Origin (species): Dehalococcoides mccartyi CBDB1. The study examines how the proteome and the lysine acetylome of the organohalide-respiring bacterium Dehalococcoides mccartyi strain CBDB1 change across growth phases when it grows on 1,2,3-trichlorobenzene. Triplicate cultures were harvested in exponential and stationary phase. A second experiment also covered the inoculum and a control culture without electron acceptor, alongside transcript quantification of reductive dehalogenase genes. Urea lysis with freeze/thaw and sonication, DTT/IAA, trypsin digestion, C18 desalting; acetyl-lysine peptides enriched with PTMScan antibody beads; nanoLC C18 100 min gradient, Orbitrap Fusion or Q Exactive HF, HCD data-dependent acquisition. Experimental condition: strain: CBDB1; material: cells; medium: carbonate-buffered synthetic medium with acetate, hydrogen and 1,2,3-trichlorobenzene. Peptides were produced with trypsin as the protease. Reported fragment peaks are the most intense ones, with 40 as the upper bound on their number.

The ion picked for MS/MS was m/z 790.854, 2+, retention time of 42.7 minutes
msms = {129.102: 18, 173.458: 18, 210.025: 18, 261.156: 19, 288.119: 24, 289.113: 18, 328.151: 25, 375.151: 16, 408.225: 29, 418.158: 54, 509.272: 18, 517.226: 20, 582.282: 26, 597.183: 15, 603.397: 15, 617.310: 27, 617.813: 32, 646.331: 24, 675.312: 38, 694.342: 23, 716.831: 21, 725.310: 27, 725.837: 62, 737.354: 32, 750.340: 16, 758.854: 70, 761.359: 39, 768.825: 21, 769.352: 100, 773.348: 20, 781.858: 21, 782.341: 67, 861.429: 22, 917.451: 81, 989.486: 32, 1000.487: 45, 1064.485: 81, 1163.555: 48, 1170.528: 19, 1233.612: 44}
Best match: (+43.01)-STGEVM(+15.99)GVDHTFNK
P(correct): 90%
Modifications: carbamylation on the N-terminus and oxidation on M6 | Explained intensity: 61% | Bond coverage: 11 of 13 | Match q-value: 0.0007 | Protein match: Carbamoyl phosphate synthase large chain (carB, A0A916KMT1) | Species: Dehalococcoides mccartyi | Residues whose order the peaks leave open: G7-V8, N13-K14
Assignments:
ion	m/z
y(9)	1064.485
y(8)	917.451
prec-CH4SO 2+	758.854
prec-NH3 2+	782.341
y(13) 2+	725.837
b(4)	418.158
y(10)	1163.555
y(9)-CH4SO	1000.487
y(6)	761.359
y(12) 2+	675.312
y(3)	408.225
y(10) 2+	582.282
y(5)	646.331
internal TGE	288.119
y(13)-H2O 2+	716.831
prec-H2O 2+	781.858
b(5)	517.226
y(2)	261.156
b(3)	289.113
y(1)-H2O	129.102
y(4)	509.272